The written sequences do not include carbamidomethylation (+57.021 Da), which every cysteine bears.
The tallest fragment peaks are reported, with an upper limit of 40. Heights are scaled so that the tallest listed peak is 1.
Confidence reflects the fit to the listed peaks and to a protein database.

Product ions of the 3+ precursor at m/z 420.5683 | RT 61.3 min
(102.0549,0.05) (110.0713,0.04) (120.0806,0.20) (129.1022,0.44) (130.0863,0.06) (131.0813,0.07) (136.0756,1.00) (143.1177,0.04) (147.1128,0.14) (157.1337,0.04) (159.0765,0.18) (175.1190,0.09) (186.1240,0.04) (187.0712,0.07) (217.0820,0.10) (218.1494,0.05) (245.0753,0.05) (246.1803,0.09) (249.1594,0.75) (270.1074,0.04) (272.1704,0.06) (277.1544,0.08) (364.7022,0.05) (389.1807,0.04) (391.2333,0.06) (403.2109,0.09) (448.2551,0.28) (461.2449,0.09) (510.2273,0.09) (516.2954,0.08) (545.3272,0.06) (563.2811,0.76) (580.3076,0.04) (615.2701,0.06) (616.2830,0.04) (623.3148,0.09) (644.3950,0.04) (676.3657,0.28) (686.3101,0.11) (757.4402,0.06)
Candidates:
1) DESGKVVALDVK	90%
Modifications: none
Elemental formula: C54H94N14O20
Calculated monoisotopic mass: 1258.6769 Da
Explained intensity: 17%
Cleavages seen: 5 of 11
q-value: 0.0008
Species: Rhizobium leguminosarum
Precursor neutral mass: 1258.683 Da
Stretches of unproven order: D1-E2, S3-V6, A8-D10
Peak labels:
  147.1128 y1+
  246.1803 y2+
  545.3272 y5+
  644.3950 y6+
  245.0753 b2+
  129.1022 y1-H2O+
  130.0863 y1-NH3+
  217.0820 a2+
  102.0549 E immonium
Likely co-fragmented peptide: YIDGPFK (2+), giving b2+ 277.1544, y3+ 391.2333, y4+ 448.2551, y5+ 563.2811, y6+ 676.3657

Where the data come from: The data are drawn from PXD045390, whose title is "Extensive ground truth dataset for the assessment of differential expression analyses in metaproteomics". The protease used was trypsin. These are HCD spectra acquired on Orbitrap Exploris 480.